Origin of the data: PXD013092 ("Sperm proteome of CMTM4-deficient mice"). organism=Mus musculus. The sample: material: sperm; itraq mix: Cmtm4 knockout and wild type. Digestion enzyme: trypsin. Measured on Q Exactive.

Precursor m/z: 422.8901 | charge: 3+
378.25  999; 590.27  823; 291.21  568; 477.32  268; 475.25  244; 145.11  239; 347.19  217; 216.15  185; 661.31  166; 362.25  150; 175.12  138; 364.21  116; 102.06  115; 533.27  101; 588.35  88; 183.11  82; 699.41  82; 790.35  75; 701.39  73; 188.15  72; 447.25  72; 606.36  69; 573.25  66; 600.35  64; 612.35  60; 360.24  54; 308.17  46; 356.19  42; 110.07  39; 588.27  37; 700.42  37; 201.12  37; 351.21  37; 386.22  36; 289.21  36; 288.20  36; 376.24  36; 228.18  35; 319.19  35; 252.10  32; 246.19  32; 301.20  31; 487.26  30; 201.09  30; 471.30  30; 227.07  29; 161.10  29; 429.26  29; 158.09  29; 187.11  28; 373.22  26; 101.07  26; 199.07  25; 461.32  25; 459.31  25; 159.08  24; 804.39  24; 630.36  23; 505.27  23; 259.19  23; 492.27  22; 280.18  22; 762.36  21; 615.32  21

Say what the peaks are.
y1 = 291.21 | y2 = 378.25 | y3 = 477.32 | y4 = 606.36 | b1 = 216.15 | b2 = 347.19 | b3 = 475.25 | b4 = 590.27 | b5 = 661.31 | b6 = 790.35 | y2-H2O = 360.24 | y3-H2O = 459.31 | y4-H2O = 588.35 | b4-NH3 = 573.25 | a1 = 188.15 | a2 = 319.19 | a3 = 447.25 | a6 = 762.36 | internal VS = 187.11 | internal AE = 201.09 | Q immonium = 101.07 | E immonium = 102.06 | whole tag = 145.11

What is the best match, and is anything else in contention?
[+144.1021]-AMQDAEVSK[+144.1021] 99%

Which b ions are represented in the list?
b1, b2, b3, b4, b5 and b6.

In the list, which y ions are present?
y1, y2, y3 and y4.

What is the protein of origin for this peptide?
Stress-70 protein, mitochondrial (Hspa9, P38647), residues 369 to 377.